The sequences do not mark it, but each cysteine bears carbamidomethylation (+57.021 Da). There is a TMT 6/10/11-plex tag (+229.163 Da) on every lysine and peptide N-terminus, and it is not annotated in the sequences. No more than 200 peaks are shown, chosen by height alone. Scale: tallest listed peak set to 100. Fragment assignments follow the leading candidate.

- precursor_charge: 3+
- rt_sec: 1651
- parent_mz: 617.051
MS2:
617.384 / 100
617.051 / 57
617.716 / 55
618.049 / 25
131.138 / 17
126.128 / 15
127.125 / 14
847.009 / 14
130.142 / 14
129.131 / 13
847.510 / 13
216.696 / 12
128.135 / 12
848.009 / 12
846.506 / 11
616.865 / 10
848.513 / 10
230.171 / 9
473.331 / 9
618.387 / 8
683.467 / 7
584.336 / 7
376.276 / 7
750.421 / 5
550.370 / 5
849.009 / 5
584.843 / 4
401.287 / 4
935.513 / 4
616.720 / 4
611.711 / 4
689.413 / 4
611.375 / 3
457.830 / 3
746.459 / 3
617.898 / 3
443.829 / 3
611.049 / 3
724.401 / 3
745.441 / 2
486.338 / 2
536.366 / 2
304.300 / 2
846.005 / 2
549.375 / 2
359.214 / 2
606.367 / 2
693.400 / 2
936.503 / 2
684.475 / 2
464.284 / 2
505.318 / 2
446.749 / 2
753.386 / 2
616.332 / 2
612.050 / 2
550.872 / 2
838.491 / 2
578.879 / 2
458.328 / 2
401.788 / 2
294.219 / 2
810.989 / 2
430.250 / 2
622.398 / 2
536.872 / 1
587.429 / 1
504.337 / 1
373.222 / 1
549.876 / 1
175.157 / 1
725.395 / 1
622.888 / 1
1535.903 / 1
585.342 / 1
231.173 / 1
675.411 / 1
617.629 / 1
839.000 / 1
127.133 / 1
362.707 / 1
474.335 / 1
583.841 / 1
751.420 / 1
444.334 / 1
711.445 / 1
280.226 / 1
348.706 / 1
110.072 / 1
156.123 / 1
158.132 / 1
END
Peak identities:
376.276: y1
505.318: y2
606.367: y3
693.400: y4
750.421: y5
935.513: y7
587.429: b1
294.219: b1++
401.287: b3++
457.830: b4++
486.338: b5++
550.370: b6++
578.879: b7++
622.398: b8++
611.049: prec-H2O+++
611.375: prec-NH3+++
617.051: prec+++
230.171: tag ion
126.128: reporter
127.125: reporter
127.133: reporter
128.135: reporter
129.131: reporter
130.142: reporter
131.138: reporter
231.173: tag ion M+1
401.788: b3++ M+1
458.328: b4++ M+1
550.872: b6++ M+1
611.711: prec-NH3+++ M+1
612.050: prec-NH3+++ M+2
617.384: prec+++ M+1
617.716: prec+++ M+2
618.049: prec+++ M+3
751.420: y5 M+1
Sequence: KITIGQGSTEK
Confidence: 99%
Molecular formula: C73[13C]12H148N17[15N]3O24
Explained intensity: 67%
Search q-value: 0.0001
Protein match: Monofunctional C1-tetrahydrofolate synthase, mitochondrial (Mthfd1l, B2GUZ3)
Residues the ladder does not order: I2-T3

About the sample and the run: The sample comes from Rattus norvegicus. Experimental condition: material: adenohypophysis; multiplexed conditions: negative control and GnRH (gonadorelin) treated. Digestion of the proteins employed trypsin. Peptides were fragmented with HCD and the spectra were recorded on Q Exactive HF.